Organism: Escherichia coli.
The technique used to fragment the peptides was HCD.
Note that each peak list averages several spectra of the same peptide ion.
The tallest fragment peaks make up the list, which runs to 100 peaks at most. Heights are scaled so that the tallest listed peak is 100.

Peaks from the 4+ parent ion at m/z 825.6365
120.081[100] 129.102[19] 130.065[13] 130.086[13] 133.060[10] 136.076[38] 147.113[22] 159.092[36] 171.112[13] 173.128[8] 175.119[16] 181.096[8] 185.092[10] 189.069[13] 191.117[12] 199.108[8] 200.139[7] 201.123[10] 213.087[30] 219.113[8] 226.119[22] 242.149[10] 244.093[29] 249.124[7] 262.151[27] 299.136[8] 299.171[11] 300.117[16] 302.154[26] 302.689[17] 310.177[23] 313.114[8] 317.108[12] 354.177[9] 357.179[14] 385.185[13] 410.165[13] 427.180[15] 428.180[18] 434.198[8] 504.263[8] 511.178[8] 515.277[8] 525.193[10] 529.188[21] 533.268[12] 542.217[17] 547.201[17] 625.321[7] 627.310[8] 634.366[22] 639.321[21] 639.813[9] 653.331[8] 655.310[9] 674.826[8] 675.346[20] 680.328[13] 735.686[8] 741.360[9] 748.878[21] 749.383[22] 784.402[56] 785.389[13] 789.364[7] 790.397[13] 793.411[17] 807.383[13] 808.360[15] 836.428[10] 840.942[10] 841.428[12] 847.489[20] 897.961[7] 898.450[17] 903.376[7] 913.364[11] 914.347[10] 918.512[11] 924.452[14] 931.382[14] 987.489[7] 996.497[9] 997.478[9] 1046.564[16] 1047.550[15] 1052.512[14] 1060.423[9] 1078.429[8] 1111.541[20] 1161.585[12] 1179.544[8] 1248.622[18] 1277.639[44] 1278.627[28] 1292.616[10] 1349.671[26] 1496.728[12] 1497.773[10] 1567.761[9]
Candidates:
#1 SN[Deamidated]NTEPTWFPDSQNLAFTSDQAGRPQVYK: low
#2 SNN[Deamidated]TEPTWFPDSQNLAFTSDQAGRPQVYK: low
Protein: Tol-Pal system protein TolB (tolB, P0A855); Protein positions: 288-316; Taxon: Escherichia coli
Peaks accounted for (first sequence): y1 147.11, y2 310.18, y5 634.37, y7 847.49, y8 918.51, y9 1046.56, y10 1161.59, y11 1248.62, y12 1349.67, y12²⁺ 675.35, y13 1496.73, y13²⁺ 748.88, y14 1567.76, y14²⁺ 784.40, y15²⁺ 840.94, y16²⁺ 897.96, y20²⁺ 1111.54, y20³⁺ 741.36, y21³⁺ 790.40, b3 317.11, b5 547.20, b8 931.38, b9 1078.43, y1-H2O 129.10, y1-NH3 130.09, y9-NH3²⁺ 515.28, y18-H2O²⁺ 996.50, b5-H2O 529.19, b8-H2O 913.36, b8-NH3 914.35, b9-H2O 1060.42, a8 903.38, PT-CO internal 171.11, PT-H2O internal 181.10, PD-CO internal 185.09, AF-CO internal 191.12, PT internal 199.11, PD internal 213.09, AF internal 219.11, PQ internal 226.12, DQ internal 244.09, FT internal 249.12, NLA internal 299.17, PDS internal 300.12, PTW internal 385.19, PDSQ internal 428.18, PDSQN internal 542.22, PDSQNL internal 655.31, imm F 120.08, imm Y 136.08, imm W 159.09, y13²⁺ iso1 749.38, y9 iso1 1047.55